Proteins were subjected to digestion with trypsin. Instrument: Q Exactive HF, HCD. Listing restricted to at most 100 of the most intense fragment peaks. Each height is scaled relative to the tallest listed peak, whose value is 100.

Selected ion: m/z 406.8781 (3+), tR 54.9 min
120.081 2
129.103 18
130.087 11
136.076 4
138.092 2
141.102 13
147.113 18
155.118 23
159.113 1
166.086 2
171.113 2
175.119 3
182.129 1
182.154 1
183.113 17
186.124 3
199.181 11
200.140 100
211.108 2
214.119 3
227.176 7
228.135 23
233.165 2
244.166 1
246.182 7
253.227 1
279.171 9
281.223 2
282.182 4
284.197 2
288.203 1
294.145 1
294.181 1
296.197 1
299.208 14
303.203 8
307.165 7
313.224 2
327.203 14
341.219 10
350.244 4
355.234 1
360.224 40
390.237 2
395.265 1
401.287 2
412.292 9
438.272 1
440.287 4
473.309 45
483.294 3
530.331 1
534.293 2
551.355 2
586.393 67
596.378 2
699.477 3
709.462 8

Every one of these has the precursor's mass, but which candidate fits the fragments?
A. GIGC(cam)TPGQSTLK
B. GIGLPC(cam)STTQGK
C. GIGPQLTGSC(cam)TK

B = GIGLPC(cam)STTQGK.

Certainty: fairly high, 95%
Assigned peaks: y1 +K at 147.113 | y5 at 534.293 | b2 +GI at 171.113 | b3 +G at 228.135 | b4 +L at 341.219 | b5 +P at 438.272 | y1-H2O at 129.103 | y1-NH3 at 130.087 | y2-H2O at 186.124 | a3 at 200.140 | a4 at 313.224 | IGL internal at 284.197